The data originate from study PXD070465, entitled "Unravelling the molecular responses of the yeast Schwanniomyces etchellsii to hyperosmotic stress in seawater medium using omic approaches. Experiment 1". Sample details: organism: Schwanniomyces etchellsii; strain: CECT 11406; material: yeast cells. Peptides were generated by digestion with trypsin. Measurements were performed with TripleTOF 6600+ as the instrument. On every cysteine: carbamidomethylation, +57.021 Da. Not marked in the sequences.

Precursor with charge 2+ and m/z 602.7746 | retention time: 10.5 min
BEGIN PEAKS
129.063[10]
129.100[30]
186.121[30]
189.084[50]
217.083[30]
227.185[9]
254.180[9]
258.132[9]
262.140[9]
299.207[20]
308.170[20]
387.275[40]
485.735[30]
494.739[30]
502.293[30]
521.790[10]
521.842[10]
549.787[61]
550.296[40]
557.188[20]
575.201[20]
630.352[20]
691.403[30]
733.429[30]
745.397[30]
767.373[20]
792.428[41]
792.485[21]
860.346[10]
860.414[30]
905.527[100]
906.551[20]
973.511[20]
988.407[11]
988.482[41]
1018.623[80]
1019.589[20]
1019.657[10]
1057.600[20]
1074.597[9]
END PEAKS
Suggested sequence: SEQDDGADVLR
Confidence: secure, 99%
Modifications: none
Formula: C47H77N15O22
Calculated monoisotopic mass: 1203.5368 Da
Precursor error: -1.8 ppm
Share of listed intensity explained: 34%
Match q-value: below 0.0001
Observed mass: 1203.535 Da
Order not shown by the fragments: S1-E2, G6-A7, V9-R11
Labelled peaks: y_3 387.275, y_4 502.293, y_6 630.352, y_7 745.397, y_8 860.414, y_9 988.482, y_9^2+ 494.739, b_2 217.083, b_5 575.201, y_9-18^2+ 485.735, b_5-18 557.188, a_2 189.084